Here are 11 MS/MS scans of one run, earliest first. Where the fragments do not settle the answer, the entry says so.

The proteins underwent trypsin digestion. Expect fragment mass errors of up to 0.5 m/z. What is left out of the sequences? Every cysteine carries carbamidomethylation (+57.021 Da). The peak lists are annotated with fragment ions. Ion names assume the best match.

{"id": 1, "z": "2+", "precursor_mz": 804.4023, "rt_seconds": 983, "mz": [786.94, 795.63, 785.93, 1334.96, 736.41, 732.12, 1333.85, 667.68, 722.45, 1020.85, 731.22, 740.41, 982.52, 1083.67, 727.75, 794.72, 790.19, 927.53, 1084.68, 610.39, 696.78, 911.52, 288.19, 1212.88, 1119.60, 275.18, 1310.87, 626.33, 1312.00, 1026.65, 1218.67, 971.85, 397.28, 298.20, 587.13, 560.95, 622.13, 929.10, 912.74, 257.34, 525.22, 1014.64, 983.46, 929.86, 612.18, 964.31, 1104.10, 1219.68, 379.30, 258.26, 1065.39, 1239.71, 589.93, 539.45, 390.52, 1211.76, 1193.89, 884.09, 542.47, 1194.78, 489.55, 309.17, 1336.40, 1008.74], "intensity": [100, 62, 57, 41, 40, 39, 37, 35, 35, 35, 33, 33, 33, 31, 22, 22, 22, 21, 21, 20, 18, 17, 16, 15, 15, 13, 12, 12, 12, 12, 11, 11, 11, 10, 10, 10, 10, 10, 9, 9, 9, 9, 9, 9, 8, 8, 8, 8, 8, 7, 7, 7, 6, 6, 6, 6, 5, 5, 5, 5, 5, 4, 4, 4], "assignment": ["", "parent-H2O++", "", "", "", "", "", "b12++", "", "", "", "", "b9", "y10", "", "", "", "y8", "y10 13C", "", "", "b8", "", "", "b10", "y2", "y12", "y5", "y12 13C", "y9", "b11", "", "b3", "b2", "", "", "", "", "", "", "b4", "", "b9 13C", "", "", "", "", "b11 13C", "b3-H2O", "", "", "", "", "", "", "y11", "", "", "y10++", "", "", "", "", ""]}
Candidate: HCVKGVTEAHVDQK
Confidence in the match: 0.99
Chemical formula: C67H110N22O22S
Precursor mass error: +0.9 ppm
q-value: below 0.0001
Residues the ladder does not order: H1-C2, T7-E8, Q13-K14

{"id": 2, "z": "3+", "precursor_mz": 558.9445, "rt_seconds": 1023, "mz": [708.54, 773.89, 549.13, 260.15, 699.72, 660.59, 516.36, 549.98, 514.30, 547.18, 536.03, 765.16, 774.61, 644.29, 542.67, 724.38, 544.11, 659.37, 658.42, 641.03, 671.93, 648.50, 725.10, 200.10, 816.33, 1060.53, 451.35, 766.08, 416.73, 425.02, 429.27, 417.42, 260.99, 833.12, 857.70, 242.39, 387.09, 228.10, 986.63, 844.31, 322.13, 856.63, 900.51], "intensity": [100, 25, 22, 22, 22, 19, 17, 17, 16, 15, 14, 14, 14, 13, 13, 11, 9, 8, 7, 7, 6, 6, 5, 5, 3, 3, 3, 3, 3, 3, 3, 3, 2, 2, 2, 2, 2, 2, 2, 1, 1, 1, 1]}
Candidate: none found

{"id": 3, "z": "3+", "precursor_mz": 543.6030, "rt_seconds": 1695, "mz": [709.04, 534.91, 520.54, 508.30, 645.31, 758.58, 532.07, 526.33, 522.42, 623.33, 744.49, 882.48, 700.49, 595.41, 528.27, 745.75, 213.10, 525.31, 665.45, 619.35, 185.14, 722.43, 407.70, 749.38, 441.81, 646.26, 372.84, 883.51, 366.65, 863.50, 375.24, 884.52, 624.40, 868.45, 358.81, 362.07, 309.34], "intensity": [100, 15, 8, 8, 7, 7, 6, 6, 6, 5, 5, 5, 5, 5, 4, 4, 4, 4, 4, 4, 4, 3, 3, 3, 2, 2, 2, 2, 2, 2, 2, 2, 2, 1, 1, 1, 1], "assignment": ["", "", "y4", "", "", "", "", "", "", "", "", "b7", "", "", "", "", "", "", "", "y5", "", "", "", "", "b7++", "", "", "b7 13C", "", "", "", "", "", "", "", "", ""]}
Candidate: CLKELTHQVEEDK
Confidence in the match: 0.90
Chemical formula: C68H113N19O25S
Precursor mass error: -0.2 ppm
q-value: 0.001
Residues the ladder does not order: C1-H7, E10-K13

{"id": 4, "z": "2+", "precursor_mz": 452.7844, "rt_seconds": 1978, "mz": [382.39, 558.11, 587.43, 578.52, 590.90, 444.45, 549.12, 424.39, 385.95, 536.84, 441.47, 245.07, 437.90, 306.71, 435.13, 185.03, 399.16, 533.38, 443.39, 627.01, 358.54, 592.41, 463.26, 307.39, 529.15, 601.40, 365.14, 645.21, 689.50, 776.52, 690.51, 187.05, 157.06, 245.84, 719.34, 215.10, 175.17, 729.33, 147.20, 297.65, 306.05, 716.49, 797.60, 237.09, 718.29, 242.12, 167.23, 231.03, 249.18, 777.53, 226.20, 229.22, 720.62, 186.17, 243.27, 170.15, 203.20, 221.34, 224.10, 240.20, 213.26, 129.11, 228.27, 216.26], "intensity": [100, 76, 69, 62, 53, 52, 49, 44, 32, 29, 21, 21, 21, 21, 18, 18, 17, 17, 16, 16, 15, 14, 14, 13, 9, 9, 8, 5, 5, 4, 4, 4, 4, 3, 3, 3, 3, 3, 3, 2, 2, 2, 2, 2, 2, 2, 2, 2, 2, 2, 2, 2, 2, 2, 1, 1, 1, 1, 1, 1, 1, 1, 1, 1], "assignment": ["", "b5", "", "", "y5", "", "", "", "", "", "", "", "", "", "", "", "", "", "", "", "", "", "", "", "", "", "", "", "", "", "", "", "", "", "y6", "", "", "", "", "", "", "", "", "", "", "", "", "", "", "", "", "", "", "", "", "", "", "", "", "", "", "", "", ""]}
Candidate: KGKFPVTK
Confidence in the match: 0.95
Chemical formula: C43H73N11O10
Precursor mass error: +0.1 ppm
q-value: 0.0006
Residues the ladder does not order: K1-G2, F4-P5, V6-K8

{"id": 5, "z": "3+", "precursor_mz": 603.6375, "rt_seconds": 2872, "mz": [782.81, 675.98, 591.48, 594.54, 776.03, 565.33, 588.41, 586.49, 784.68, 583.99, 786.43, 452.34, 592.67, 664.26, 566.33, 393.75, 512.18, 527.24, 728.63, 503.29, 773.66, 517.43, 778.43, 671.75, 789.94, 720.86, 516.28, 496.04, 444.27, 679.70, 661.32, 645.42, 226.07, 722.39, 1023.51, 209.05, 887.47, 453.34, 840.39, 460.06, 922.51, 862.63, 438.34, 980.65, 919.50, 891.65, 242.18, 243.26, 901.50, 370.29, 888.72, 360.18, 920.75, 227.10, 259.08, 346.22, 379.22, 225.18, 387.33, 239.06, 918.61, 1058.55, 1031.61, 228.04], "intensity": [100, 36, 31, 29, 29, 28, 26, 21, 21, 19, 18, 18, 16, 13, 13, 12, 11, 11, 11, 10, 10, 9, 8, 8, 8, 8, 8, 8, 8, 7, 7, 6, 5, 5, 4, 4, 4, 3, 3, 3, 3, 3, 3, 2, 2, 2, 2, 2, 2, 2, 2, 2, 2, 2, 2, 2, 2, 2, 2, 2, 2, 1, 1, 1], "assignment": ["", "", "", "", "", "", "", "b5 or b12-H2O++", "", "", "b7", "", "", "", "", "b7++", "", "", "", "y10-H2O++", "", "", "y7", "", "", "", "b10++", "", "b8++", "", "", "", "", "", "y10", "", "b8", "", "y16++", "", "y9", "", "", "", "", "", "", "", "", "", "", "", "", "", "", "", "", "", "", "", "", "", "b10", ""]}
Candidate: EQKAESLTSGSATSREK
Confidence in the match: 0.98
Chemical formula: C72H125N23O31
Precursor mass error: -0.3 ppm
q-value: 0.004
Residues the ladder does not order: Q2-L7, S9-G10, S11-K17

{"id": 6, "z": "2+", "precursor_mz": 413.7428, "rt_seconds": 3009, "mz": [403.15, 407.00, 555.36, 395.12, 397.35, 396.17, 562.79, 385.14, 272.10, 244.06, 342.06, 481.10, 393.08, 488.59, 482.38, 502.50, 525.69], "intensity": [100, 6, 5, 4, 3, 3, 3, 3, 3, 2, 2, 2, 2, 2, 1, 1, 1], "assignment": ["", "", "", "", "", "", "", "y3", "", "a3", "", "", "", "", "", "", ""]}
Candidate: EAAAVLPR
Confidence in the match: 0.40
Other contenders: KDPTLPR (0.35); another sequence or form (0.25)

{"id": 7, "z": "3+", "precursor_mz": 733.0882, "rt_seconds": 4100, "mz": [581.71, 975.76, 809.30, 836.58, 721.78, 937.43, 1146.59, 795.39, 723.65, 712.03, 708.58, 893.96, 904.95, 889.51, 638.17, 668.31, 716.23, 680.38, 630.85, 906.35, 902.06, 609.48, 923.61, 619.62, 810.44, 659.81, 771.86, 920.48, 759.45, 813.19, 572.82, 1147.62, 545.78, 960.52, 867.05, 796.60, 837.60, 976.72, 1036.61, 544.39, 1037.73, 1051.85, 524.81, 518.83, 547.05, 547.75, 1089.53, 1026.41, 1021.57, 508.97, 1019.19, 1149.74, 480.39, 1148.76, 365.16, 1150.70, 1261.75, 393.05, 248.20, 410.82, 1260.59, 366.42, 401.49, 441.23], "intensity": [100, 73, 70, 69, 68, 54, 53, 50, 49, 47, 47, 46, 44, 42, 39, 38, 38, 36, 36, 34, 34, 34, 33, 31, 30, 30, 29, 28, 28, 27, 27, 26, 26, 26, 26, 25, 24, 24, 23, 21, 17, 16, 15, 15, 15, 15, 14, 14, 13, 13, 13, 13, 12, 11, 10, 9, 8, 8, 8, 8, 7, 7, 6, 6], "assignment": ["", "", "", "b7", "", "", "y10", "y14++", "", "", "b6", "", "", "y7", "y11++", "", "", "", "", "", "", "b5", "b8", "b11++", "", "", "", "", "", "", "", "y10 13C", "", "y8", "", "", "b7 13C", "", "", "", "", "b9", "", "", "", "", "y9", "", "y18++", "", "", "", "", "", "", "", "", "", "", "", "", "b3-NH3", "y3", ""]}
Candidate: RLLLLVQSKGEAACQELLR
Confidence in the match: 0.99
Chemical formula: C95H169N29O28S
Precursor mass error: +0.7 ppm
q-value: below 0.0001
Residues the ladder does not order: A13-E16, L17-R19

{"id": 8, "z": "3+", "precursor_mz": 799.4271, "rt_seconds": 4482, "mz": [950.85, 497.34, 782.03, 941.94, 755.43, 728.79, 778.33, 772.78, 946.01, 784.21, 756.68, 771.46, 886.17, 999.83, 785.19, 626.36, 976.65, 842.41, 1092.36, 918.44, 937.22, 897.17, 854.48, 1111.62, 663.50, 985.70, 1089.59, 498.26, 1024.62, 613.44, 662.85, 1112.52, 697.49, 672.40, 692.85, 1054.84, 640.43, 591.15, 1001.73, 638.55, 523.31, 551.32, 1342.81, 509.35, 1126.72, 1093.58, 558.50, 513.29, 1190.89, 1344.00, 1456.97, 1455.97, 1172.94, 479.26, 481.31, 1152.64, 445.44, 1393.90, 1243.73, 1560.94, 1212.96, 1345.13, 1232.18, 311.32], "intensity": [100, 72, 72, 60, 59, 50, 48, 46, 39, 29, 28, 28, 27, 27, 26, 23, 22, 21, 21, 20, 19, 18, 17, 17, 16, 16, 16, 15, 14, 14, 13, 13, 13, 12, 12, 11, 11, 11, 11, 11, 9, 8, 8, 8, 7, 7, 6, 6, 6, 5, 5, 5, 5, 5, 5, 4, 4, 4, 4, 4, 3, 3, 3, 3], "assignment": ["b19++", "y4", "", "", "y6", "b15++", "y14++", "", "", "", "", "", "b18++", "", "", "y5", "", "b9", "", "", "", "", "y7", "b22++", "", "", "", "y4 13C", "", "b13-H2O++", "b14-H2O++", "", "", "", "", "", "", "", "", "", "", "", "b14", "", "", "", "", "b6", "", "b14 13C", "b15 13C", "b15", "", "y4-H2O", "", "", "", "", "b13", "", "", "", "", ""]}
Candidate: AGDLGVDLTSKVSVISVEEPPQR
Confidence in the match: 0.90
Chemical formula: C103H174N28O37
Precursor mass error: +0.0 ppm
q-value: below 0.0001
Residues the ladder does not order: A1-V6, D7-T9, S10-S13, P20-Q22

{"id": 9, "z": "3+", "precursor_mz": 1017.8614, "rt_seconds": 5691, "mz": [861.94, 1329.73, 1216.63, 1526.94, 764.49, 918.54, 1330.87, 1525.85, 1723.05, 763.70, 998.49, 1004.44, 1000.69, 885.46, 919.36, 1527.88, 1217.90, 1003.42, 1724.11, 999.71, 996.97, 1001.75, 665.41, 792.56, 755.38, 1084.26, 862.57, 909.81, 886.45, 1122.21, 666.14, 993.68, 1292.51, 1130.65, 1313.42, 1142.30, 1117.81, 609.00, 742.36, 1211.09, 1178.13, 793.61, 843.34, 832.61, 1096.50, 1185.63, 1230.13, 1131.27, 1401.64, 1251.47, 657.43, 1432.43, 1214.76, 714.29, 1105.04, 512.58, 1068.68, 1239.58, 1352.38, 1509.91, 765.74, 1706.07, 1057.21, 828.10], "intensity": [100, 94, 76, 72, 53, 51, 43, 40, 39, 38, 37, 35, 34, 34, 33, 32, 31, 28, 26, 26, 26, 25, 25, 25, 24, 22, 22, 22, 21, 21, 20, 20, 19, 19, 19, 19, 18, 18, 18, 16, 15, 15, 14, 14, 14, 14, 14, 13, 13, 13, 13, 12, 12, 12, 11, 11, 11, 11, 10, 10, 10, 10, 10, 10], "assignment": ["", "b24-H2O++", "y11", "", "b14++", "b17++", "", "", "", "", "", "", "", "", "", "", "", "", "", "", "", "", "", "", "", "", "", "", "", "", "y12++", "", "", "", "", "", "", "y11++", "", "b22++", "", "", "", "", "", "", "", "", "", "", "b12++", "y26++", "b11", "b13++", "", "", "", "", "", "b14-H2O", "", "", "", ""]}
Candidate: STEGGRRNENLVITGHNQPIVFQQGATK
Confidence in the match: 0.60
Other contenders: another sequence or form (0.40)

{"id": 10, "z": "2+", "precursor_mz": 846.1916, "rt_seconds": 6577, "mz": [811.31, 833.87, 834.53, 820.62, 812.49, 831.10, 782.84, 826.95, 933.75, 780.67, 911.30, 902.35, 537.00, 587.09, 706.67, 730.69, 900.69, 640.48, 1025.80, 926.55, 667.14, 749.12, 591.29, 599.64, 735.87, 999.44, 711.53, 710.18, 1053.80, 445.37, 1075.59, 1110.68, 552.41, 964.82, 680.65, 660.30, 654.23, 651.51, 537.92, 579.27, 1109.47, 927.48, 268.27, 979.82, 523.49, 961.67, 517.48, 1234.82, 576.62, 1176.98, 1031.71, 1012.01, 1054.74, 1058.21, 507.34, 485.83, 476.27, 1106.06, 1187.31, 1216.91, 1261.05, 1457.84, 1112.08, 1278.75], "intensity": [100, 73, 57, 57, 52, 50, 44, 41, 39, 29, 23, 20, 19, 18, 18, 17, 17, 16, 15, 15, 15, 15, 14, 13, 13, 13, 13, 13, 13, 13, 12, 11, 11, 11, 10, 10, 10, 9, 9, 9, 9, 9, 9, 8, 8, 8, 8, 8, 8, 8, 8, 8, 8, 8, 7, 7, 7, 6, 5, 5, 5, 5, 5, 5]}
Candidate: no reliable match

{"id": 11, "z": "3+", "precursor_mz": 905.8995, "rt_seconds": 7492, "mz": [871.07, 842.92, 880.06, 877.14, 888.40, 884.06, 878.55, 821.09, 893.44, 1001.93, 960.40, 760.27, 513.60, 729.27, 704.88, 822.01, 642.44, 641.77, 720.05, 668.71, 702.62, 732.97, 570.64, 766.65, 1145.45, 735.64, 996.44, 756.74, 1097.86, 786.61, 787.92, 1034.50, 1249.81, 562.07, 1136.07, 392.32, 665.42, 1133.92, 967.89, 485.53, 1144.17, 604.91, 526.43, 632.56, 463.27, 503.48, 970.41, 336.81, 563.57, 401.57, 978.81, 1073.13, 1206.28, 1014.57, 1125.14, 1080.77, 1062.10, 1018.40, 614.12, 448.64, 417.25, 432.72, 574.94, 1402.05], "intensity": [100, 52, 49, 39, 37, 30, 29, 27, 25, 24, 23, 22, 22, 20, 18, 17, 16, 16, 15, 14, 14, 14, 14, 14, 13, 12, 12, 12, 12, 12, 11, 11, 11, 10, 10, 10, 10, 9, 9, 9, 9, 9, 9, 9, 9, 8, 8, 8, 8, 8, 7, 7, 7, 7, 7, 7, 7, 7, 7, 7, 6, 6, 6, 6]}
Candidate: no reliable match